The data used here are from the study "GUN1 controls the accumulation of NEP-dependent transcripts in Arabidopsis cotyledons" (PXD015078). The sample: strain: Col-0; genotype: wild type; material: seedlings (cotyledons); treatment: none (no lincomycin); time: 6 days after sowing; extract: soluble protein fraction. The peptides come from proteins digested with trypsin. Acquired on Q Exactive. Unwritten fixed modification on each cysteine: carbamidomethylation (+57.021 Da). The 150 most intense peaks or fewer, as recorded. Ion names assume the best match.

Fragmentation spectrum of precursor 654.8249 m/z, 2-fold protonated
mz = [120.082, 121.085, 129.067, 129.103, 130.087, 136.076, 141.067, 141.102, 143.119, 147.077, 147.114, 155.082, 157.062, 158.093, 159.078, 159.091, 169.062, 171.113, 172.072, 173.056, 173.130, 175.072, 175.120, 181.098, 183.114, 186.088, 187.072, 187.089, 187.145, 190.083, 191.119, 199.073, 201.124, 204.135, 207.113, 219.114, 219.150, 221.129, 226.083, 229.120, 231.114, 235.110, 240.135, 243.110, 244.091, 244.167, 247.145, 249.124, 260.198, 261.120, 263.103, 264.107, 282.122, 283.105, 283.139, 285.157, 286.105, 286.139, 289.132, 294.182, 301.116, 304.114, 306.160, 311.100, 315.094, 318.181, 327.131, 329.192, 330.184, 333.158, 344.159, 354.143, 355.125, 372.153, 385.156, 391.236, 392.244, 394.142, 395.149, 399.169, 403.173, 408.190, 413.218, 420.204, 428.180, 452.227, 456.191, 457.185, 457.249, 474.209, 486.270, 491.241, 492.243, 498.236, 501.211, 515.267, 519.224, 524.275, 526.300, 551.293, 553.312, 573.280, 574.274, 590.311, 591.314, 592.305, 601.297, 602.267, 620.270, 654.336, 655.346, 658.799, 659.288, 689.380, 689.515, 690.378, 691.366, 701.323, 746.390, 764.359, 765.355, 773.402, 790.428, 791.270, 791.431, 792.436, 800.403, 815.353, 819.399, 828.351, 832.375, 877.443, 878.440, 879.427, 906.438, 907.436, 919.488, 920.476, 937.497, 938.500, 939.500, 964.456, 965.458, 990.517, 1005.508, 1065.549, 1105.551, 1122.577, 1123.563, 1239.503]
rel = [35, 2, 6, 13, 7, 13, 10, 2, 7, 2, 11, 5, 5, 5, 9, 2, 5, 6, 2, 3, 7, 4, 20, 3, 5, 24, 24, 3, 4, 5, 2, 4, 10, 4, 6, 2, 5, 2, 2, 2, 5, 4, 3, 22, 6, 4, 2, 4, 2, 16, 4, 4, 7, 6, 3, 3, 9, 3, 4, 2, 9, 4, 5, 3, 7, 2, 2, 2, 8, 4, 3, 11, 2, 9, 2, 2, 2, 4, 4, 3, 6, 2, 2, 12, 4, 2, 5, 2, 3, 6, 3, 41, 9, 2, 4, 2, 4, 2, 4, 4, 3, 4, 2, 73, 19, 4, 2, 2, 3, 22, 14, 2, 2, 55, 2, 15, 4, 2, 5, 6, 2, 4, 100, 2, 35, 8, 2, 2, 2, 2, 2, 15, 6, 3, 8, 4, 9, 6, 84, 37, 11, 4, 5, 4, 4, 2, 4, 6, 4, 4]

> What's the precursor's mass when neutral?
The value is 1307.635 Da, the product of (m/z − 1.00728) and 2.

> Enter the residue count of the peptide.
Residues: 12.

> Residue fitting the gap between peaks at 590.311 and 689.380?
It works out to 99.069, which fits valine (V) (residue mass 99.068).

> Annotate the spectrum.
immonium F = 120.082, immonium F M+1 = 121.085, internal-VA-CO = 143.119, y1-NH3 = 158.093, a2 = 159.078, b2-H2O = 169.062, internal-VA = 171.113, internal-DG = 173.056, internal-TV-CO = 173.130, y1 = 175.120, internal-TV-H2O = 183.114, internal-GQ = 186.088, b2 = 187.072, internal-GQ M+1 = 187.089, internal-TV = 201.124, internal-FT-CO = 221.129, b3-H2O = 226.083, internal-FT-H2O = 231.114, b3 = 244.091, internal-FT = 249.124, internal-VAN = 285.157, y2-NH3 = 289.132, internal-DGQ = 301.116, y2 = 306.160, internal-GQF = 333.158, a4 = 344.159, b4-H2O = 354.143, b4-NH3 = 355.125, b4 = 372.153, y3-NH3 = 403.173, y3 = 420.204, y4 = 491.241, y4 M+1 = 492.243, b5-H2O = 501.211, b5 = 519.224, y9-H2O++ = 524.275, y5-NH3 = 573.280, y5 = 590.311, y5 M+1 = 591.314, b6 = 620.270, y6 = 689.380, y6 M+1 = 690.378, b7-H2O = 701.323, y7-NH3 = 773.402, y7 = 790.428, y7 M+1 = 791.431, y7 M+2 = 792.436, b8-H2O = 800.403, y8-H2O = 919.488, y8-NH3 = 920.476, y8 = 937.497, y8 M+1 = 938.500, y8 M+2 = 939.500, y9 = 1065.549, y10-NH3 = 1105.551, y10 = 1122.577

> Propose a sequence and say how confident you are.
ADGQFTVVANMR
Estimated probability: 99%

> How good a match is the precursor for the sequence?
We calculate m/z 654.8219, so the error is +4.6 ppm.